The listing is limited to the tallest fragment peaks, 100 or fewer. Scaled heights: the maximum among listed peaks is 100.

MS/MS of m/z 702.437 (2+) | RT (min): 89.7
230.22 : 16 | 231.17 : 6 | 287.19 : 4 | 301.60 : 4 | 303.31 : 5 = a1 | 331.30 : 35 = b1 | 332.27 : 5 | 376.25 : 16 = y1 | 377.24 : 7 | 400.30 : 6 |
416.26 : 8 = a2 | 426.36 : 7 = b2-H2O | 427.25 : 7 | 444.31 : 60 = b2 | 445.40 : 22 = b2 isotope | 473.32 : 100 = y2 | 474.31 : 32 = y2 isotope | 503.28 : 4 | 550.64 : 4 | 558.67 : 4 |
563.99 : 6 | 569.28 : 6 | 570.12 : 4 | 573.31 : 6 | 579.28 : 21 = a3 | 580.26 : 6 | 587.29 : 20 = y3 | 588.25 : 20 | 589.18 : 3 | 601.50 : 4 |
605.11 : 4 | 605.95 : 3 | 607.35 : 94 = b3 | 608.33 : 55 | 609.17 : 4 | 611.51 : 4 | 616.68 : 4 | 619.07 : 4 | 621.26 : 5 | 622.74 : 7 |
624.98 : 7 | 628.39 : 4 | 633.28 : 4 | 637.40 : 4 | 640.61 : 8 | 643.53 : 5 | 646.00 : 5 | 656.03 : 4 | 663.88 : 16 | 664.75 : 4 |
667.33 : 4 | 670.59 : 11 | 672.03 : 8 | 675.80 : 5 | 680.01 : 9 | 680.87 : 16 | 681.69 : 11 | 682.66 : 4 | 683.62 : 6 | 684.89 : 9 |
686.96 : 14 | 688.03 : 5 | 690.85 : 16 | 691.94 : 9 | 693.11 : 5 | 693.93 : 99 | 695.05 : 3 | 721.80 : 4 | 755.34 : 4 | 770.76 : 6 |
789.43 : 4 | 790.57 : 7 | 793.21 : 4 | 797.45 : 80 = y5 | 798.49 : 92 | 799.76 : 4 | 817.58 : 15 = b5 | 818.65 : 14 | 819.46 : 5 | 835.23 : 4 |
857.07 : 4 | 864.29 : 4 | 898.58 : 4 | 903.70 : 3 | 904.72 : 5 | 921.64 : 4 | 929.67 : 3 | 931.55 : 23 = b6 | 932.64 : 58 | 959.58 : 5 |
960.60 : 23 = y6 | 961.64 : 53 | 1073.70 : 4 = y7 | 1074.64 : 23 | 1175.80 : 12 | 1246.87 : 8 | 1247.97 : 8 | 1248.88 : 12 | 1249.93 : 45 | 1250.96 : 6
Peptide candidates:
* (+229.16)-TIYPINPK(+229.16), almost certain, 99%
Modifications: a TMT 6/10/11-plex tag on the N-terminus and a TMT 6/10/11-plex tag on K8
Chemical formula: C61[13C]8H112N12[15N]2O16
Share of listed intensity explained: 38%
Bond coverage: 6 of 7
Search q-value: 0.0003
Precursor neutral mass: 1402.859 Da
Order taken from the database: P4-I5

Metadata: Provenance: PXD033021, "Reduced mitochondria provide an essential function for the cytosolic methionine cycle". The specimen is from Paratrimastix pyriformis. Experimental condition: material: cells; tmt channels: differential centrifugation subcellular fractions (LOPIT). Digestion protease: trypsin. Peptides were fragmented with CID and the spectra were recorded on Orbitrap Fusion. The fragment scans are low resolution (about ±0.5 m/z).